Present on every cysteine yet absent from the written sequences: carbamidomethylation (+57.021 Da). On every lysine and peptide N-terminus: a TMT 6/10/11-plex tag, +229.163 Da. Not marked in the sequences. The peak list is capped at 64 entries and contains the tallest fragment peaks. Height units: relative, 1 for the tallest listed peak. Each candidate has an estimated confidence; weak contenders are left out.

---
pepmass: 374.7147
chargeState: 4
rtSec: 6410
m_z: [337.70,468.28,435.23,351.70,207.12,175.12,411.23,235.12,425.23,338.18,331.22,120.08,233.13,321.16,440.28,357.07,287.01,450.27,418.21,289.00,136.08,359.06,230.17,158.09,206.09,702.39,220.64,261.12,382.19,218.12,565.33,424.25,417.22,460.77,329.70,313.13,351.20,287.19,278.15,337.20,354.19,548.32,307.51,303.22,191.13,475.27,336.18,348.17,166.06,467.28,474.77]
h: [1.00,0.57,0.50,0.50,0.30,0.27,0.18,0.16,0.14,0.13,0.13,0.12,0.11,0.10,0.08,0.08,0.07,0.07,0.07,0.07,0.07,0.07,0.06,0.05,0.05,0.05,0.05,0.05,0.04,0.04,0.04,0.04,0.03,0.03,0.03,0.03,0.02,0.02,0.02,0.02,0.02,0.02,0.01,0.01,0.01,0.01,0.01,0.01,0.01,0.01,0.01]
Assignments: F immonium at 120.08, Y immonium at 136.08, y1-NH3 at 158.09, y1 at 175.12, HP-CO internal at 207.12, y3++ at 218.12, intact tag at 230.17, PY-CO internal at 233.13, HP internal at 235.12, PY internal at 261.12, a1 at 303.22, y2-NH3 at 321.16, b1 at 331.22, y2 at 338.18, b4++ at 351.70, PHF internal at 382.19, y3-H2O at 417.22, y3-NH3 at 418.21, b5++ at 425.23, y3 at 435.23, a2 at 440.28, b2-H2O at 450.27, b2 at 468.28, b6++ at 474.77, b6++ isotope at 475.27, y4 at 548.32, b3 at 565.33, b4 at 702.39
Peptide: THPHFVIPYR (99%)
Mass error: -0.1 ppm
Share of listed intensity explained: 67%
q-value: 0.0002
Observed mass: 1494.830 Da
Order not shown by the fragments: none

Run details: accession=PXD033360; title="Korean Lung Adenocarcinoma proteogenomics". The sample analysed here came from Homo sapiens. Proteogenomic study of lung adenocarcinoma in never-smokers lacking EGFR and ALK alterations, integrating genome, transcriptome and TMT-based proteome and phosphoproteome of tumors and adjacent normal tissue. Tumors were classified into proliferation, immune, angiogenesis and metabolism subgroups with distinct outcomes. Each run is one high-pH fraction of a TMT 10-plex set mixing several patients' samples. Sample conditions: material: lung tissue; clinical group: never-smoker lung adenocarcinoma without EGFR or ALK alteration; extract: tryptic peptides, high-pH reversed-phase fraction, global proteome; fraction: 9. Digested with trypsin. Fragment spectra were generated by HCD and measured on Q Exactive.